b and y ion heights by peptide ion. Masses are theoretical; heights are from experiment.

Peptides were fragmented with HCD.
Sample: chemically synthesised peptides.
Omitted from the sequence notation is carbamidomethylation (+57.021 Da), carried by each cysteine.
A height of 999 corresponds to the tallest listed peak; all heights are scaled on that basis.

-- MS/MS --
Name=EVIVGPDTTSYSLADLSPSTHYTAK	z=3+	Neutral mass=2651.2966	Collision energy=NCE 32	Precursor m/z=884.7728
{147.113, 40} = y1
{218.150, 30} = y2
{229.118, 999} = b2
{319.198, 80} = y3
{342.202, 460} = b3
{441.271, 60} = b4
{452.730, 130} = y8++
{482.261, 110} = y4
{496.246, 30} = y9++
{498.292, 30} = b5
{610.301, 10} = y11++
{619.320, 90} = y5
{645.820, 20} = y12++
{720.367, 50} = y6
{745.878, 30} = y14++
{807.400, 50} = y7
{827.410, 10} = y15++
{870.926, 20} = y16++
{904.452, 579} = y8
{912.467, 20} = b9
{921.449, 40} = y17++
{971.973, 40} = y18++
{991.484, 380} = y9
{1029.487, 30} = y19++
{1078.013, 110} = y20++
{1104.568, 200} = y10
{1106.524, 270} = y21++
{1156.058, 80} = y22++
{1162.563, 10} = b11
{1219.595, 220} = y11
{1290.632, 270} = y12
{1403.717, 80} = y13
{1490.749, 190} = y14
{1653.812, 60} = y15
{1740.844, 50} = y16
{1841.892, 20} = y17

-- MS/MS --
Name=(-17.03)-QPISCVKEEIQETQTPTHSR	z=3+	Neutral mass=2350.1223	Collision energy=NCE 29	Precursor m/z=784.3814
{175.119, 120} = y1
{209.092, 100} = b2
{262.151, 140} = y2
{299.159, 160} = y5++
{322.176, 30} = b3
{349.683, 100} = y6++
{399.210, 100} = y3
{409.208, 120} = b4
{413.712, 30} = y7++
{463.226, 20} = b8++
{464.236, 70} = y8++
{500.258, 130} = y4
{527.747, 40} = b9++
{569.239, 50} = b5
{584.289, 210} = b10++
{592.786, 70} = y10++
{597.310, 999} = y5
{649.328, 30} = y11++
{668.307, 80} = b6
{698.358, 519} = y6
{712.840, 70} = b12++
{713.850, 40} = y12++
{763.364, 60} = b13++
{778.371, 230} = y13++
{826.417, 370} = y7
{842.418, 110} = y14++
{891.953, 60} = y15++
{925.445, 140} = b8
{926.443, 70} = b16++
{927.464, 360} = y8
{971.968, 40} = y16++
{1015.484, 60} = y17++
{1054.487, 470} = b9
{1056.507, 310} = y9
{1167.571, 300} = b10
{1184.565, 180} = y10
{1295.630, 60} = b11

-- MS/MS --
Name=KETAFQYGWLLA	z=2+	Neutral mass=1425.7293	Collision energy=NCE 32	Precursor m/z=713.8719
{203.139, 869} = y2
{258.145, 90} = b2
{316.223, 60} = y3
{353.182, 30} = b6++
{359.193, 60} = b3
{430.230, 90} = b4
{434.714, 30} = b7++
{463.224, 70} = b8++
{556.264, 210} = b9++
{577.298, 160} = b5
{612.806, 90} = b10++
{669.348, 30} = b11++
{705.357, 210} = b6
{868.420, 170} = b7
{925.441, 559} = b8
{1111.521, 999} = b9
{1224.605, 729} = b10

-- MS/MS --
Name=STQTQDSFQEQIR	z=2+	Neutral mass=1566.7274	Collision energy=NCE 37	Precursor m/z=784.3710
{175.119, 400} = y1
{189.087, 110} = b2
{288.203, 150} = y2
{317.146, 60} = b3
{416.262, 320} = y3
{418.193, 80} = b4
{545.304, 300} = y4
{673.363, 350} = y5
{820.431, 320} = y6
{907.463, 999} = y7
{1022.490, 809} = y8
{1150.549, 500} = y9
{1251.596, 639} = y10
{1379.655, 50} = y11

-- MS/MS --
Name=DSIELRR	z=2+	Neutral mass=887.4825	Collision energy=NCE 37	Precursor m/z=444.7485
{175.119, 759} = y1
{203.066, 190} = b2
{287.177, 70} = y4++
{316.150, 50} = b3
{331.220, 40} = y2
{343.719, 150} = y5++
{387.235, 999} = y6++
{444.304, 80} = y3
{445.193, 40} = b4
{573.347, 210} = y4
{686.431, 50} = y5
{714.378, 60} = b6

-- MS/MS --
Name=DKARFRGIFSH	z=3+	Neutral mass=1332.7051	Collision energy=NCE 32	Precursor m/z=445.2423
{156.077, 999} = y1
{243.109, 100} = y2
{244.129, 20} = b2
{387.722, 50} = b6++
{390.177, 40} = y3
{416.233, 50} = b7++
{432.230, 30} = y7++
{471.267, 30} = b4
{472.775, 50} = b8++
{545.799, 70} = y9++
{546.309, 230} = b9++
{560.283, 30} = y5
{589.825, 579} = b10++
{831.458, 30} = b7